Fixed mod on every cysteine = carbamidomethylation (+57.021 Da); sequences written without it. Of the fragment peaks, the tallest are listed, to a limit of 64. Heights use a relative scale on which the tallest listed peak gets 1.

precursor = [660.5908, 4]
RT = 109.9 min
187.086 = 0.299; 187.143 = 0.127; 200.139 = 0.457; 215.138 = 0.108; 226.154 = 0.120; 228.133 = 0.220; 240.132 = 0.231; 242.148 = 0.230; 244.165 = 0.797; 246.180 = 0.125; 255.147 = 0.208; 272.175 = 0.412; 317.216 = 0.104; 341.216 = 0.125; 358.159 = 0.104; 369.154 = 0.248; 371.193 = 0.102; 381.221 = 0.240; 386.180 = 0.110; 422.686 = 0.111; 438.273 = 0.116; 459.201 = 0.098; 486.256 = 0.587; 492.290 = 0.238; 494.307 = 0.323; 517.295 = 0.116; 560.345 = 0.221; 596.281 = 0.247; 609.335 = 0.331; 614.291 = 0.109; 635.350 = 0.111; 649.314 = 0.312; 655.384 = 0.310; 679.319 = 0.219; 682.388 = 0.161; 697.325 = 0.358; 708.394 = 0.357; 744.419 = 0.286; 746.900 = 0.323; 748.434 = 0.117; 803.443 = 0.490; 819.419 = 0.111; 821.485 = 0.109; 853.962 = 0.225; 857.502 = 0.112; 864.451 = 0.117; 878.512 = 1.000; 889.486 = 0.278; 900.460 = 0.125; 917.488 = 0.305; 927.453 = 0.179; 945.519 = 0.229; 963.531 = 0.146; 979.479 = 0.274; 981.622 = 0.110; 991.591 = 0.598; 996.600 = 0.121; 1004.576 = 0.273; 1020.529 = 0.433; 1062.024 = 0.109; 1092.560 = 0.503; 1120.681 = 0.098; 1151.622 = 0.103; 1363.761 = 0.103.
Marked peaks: 244.165: y2+ +PK; 381.221: y3+ +H; 494.307: y4+ +L; 609.335: y5+ +D; 708.394: y6+ +V; 821.485: y7+ +I; 878.512: y8+ +G; 991.591: y9+ +L; 560.345: y10++ +K; 1363.761: y12+ +DE; 682.388: y12++; 746.900: y13++ +E; 803.443: y14++ +L; 853.962: y15++ +T; 889.486: y16++ +A; 386.180: b3+ +QAW; 614.291: b5+ +LD; 226.154: y2-H2O+; 1062.024: y19-H2O++; 369.154: b3-NH3+; 596.281: b5-H2O+; 697.325: b6-H2O+; 187.143: int. TL-CO; 215.138: int. TL; 358.159: int. LED; 486.256: int. DEKL
Rank 1: QAWLDTM[Oxidation]ATLEDEKLGIVDLHPK [confident]
Modifications: oxidation on M7
Chemical formula: C117H187N29O38S
Matched intensity: 50%
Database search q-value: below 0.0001
Protein match: Large ribosomal subunit protein uL4m (MEDL_62930, A0A8S3VAX0)
Location: 72-94
Organism: Mytilus edulis
Neutral mass: 2638.334 Da
Order taken from the database: Q1-W3, L4-D5, T6-M7, D12-E13, P22-K23

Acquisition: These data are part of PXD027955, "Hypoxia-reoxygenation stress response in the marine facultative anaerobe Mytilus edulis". The biological source of the sample is Mytilus edulis. The protease here was trypsin. The mass spectrometer was Q Exactive.